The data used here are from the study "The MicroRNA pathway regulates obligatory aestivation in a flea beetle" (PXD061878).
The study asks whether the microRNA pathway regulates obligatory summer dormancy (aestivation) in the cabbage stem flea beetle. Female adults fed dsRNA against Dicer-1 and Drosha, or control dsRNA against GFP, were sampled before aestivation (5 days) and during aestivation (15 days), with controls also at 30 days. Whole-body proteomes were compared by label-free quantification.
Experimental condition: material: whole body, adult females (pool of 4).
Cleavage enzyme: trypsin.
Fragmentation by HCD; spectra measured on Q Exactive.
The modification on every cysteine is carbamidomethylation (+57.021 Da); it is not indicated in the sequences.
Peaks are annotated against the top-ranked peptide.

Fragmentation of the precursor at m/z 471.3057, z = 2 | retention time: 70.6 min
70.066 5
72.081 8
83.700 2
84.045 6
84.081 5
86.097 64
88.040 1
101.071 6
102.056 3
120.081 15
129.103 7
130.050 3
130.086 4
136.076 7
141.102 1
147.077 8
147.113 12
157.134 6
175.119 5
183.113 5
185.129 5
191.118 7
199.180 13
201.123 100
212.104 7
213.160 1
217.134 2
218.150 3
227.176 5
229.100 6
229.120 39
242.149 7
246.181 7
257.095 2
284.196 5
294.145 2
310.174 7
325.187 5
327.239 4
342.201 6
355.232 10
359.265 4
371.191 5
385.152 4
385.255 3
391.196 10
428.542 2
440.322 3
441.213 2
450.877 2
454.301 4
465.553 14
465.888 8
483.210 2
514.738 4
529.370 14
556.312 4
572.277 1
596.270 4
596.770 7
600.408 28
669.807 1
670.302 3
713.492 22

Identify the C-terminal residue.
That is lysine (K).

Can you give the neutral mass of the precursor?
From (m/z − 1.00728) × 2 we get 940.597 Da.

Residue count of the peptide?
Peptide length = 9 residues.

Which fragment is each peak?
147.11 -> y1 +K; 246.18 -> y2 +V; 359.27 -> y3 +L; 529.37 -> y5 +GL; 600.41 -> y6 +A; 713.49 -> y7 +L; 229.12 -> b2 +DL; 342.20 -> b3 +L; 129.10 -> y1-18; 130.09 -> y1-17; 88.04 -> a1; 201.12 -> a2; 157.13 -> internal LA-28; 185.13 -> internal LA; 199.18 -> internal LL-28; 213.16 -> internal LV; 227.18 -> internal LL; 242.15 -> internal LAG; 284.20 -> internal GLL; 355.23 -> internal LLAG; 72.08 -> imm V; 84.08 -> imm K-17; 86.10 -> imm L/I

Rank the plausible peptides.
1. DLLAGLLVK (confidence 99%)

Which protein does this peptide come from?
non-specific serine/threonine protein kinase (PSYICH_LOCUS9142, A0A9P0D2S4), residues 396 to 404.

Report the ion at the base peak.
mz=201.123; ion=a2; description=the first 2 residues (DL), charge 1+, minus CO